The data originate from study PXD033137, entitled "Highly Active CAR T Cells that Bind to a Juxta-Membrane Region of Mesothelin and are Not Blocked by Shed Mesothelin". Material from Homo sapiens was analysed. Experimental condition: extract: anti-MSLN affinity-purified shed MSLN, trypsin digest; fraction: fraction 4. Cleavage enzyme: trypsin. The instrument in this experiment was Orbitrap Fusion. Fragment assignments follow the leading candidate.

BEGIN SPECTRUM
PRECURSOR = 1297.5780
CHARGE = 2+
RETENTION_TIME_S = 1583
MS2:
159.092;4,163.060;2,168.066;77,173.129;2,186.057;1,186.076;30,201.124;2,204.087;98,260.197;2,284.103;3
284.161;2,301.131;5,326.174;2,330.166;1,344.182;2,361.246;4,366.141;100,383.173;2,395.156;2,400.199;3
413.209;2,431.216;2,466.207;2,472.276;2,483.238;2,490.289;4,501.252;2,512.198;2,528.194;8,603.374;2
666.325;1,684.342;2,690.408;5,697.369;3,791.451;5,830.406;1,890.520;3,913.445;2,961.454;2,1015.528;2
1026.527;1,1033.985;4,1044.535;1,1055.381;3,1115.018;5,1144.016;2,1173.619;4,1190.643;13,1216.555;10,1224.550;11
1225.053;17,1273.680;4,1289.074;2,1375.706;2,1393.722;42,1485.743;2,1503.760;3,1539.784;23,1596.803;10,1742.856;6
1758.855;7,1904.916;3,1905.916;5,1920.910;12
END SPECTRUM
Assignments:
- 260.20: y2 +LK
- 361.25: y3 +T
- 490.29: y4 +E
- 603.37: y5 +L
- 690.41: y6 +S
- 791.45: y7 +T
- 890.52: y8 +V
- 301.13: b2 +WN
- 400.20: b3 +V
- 501.25: b4 +T
- 830.41: b7 +SLE
- 1044.54: b9 +TL
- 472.28: y4-H2O
- 284.10: b2-NH3
- 383.17: b3-NH3
- 483.24: b4-H2O
- 684.34: b6-NH3
- 913.45: b8-H2O
- 1026.53: b9-H2O
- 168.07: HexNAc-2H2O oxonium
- 186.08: HexNAc-H2O oxonium
- 204.09: HexNAc oxonium
- 366.14: HexHexNAc oxonium
- 512.20: HexHexNAcFuc oxonium
- 528.19: Hex2HexNAc oxonium
- 697.37: Y1++
- 1190.64: Y0
- 1393.72: Y1
- 1539.78: Y1+Fuc
- 1596.80: Y2
- 1742.86: Y2+Fuc
- 1758.86: Y3
- 1920.91: Y4
- 173.13: int(VT-CO)
- 201.12: int(VT)
- 326.17: int(LET-H2O)
- 330.17: int(SLE)
- 344.18: int(LET)
- 431.22: int(TSLE)
- 159.09: imm. W
Match: WN[Glycan:HexNAc3Hex4Fuc1]VTSLETLK
Probability correct: 0.90
Other possibilities: none in contention
PTMs: an N-glycan of composition HexNAc3Hex4Fuc1 on N2 | Chemical formula: C108H176N16O56 | Calculated monoisotopic mass: 2593.1416 Da | Mass error: -0.1 ppm | Backbone bonds with an ion: 8 of 9 | Source protein: Mesothelin (MSLN, Q13421) | Order not fixed by the main ion series: W1-N2